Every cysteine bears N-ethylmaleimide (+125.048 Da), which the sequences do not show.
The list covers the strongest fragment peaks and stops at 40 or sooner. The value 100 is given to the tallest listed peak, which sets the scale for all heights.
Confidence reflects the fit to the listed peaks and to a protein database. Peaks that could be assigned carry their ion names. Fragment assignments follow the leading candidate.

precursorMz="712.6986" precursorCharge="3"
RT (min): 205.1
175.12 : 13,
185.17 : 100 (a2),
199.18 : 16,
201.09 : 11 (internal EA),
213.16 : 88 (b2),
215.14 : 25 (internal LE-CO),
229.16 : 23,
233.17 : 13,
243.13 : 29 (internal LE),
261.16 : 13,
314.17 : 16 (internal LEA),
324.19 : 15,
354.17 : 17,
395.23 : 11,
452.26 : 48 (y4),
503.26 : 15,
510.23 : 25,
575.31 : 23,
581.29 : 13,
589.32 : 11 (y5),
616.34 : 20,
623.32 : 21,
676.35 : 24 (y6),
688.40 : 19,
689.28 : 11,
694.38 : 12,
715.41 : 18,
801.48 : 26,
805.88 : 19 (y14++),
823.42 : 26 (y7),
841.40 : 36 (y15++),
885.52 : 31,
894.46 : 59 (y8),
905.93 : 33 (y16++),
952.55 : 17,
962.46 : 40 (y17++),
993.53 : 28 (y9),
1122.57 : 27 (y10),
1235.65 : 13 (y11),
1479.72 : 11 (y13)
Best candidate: VLLEAMDELEVAFSHPHAK (0.99)
Mods: none | Calculated mass: 2135.0721 Da | Matched intensity: 63% | Bonds covered: 13 of 18 | Protein match: Acetyl-CoA carboxylase, isoform A (Acc, A1Z784) | Residues: 1579-1597 | Order not shown by the fragments: V1-L2, D7-E8, P16-K19
Another precursor seems to contribute: QLVAEGLVLAEQR/2 at m/z 713.41, with y1 175.12, y4 503.26, y5 616.34, y6 715.41, y8 885.52

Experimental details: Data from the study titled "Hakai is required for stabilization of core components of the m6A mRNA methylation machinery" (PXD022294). In terms of species, the sample is from Drosophila melanogaster. Experimental condition: strain: S2R+; material: cells; genotype: control knockdown (lacZ dsRNA). Digested with trypsin. The measurements used Q Exactive Plus as the mass spectrometer and HCD for fragmentation.